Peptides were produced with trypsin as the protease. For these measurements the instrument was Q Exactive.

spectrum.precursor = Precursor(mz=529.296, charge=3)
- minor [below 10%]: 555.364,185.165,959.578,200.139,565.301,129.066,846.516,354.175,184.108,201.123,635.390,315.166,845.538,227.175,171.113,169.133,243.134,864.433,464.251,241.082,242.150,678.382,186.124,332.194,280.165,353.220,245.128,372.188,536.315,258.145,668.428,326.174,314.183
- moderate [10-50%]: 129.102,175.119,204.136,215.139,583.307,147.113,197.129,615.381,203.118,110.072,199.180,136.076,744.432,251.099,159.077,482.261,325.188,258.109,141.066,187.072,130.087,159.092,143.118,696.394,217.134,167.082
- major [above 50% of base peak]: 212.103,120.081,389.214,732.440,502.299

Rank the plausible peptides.
ELKETLQEILGQGK (prob. 99%)

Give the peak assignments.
{"147.113": "y1", "204.136": "y2", "332.194": "y3", "389.214": "y4", "502.299": "y5", "615.381": "y6", "744.432": "y7", "243.134": "b2", "129.102": "y1-H2O", "130.087": "y1-NH3", "186.124": "y2-H2O", "314.183": "y3-H2O", "315.166": "y3-NH3", "372.188": "y4-NH3", "353.220": "b3-H2O", "482.261": "b4-H2O", "583.307": "b5-H2O", "696.394": "b6-H2O", "215.139": "a2"}

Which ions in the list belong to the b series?
b2.

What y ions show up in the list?
y1, y2, y3, y4, y5, y6 and y7.

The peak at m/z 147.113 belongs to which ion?
At m/z 147.113: y1, corresponding to the last residue (K), charge 1+.

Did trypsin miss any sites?
The enzyme failed to cut after K3, giving a count of 1.